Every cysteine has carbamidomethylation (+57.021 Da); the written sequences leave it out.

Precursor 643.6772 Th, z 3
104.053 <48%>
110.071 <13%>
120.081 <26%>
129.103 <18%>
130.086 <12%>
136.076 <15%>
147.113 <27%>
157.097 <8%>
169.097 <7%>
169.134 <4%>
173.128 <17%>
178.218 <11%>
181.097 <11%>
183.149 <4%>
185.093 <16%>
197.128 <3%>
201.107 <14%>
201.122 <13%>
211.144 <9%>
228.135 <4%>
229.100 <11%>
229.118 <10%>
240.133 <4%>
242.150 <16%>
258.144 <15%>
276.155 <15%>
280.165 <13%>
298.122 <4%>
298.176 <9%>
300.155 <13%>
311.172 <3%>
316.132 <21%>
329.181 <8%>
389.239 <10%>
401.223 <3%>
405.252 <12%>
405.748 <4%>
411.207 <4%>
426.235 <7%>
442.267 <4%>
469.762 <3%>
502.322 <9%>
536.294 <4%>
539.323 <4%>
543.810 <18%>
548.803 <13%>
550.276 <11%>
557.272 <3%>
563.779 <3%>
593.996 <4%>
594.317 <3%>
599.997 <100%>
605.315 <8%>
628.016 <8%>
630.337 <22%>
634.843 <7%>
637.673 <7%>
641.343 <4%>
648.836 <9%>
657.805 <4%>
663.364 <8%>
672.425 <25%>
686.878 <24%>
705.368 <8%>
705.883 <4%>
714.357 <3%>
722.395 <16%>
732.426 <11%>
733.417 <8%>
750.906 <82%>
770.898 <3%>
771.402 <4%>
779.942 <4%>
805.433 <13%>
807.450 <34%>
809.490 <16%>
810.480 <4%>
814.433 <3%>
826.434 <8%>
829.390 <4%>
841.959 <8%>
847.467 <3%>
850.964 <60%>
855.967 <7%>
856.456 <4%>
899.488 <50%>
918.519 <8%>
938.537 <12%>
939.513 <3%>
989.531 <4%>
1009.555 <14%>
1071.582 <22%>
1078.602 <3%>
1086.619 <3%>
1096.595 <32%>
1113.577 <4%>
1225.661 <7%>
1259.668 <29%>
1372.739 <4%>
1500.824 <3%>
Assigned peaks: 104.05 -> immonium M | 110.07 -> immonium H | 129.10 -> y1-H2O | 130.09 -> y1-NH3 | 136.08 -> immonium Y | 147.11 -> y1 | 157.10 -> int(PS-CO) | 173.13 -> int(SL-CO) | 185.09 -> int(PS) | 201.11 -> a2 | 201.12 -> int(SL) | 229.10 -> b2 | 242.15 -> int(LGA) | 258.14 -> y2-H2O | 276.16 -> y2 | 280.17 -> int(PSL-H2O) | 298.12 -> b3-H2O | 298.18 -> int(PSL) | 316.13 -> b3 | 329.18 -> int(SLGA) | 389.24 -> y3 | 405.25 -> y7++ | 405.75 -> y7++ 13C | 411.21 -> b4-H2O | 426.24 -> int(PSLGA) | 469.76 -> y8++ | 502.32 -> y4 | 539.32 -> int(PSLGAL) | 548.80 -> y10++ | 557.27 -> b6 | 600.00 -> y17+++ | 630.34 -> y11++ | 637.67 -> precursor-H2O+++ | 657.81 -> b13++ | 672.43 -> y6 | 686.88 -> y12++ | 714.36 -> b14++ | 722.40 -> y13++ | 750.91 -> y14++ | 770.90 -> b15++ | 771.40 -> b15++ 13C | 807.45 -> y15++ | 809.49 -> y7 | 810.48 -> y7 13C | 841.96 -> y16-H2O++ | 850.96 -> y16++ | 899.49 -> y17++ | 938.54 -> y8 | 1009.56 -> y9 | 1078.60 -> y10-H2O | 1096.60 -> y10 | 1259.67 -> y11 | 1372.74 -> y12 | 1500.82 -> y14
Best hit: MPSLGALYSAEHGLLLEK
Estimated probability: 0.99
PTMs: none | Chemical formula: C87H141N21O26S | Error: +1.1 ppm | Share of listed intensity explained: 74% | Backbone bonds with an ion: 17 of 17 | Residues the ladder does not order: none

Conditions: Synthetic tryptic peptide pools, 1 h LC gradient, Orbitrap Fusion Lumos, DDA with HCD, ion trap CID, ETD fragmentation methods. Conditions of this sample: run type: standard; material: synthetic tryptic peptide pool. Precursor fragmentation: HCD. Source: synthetic peptides.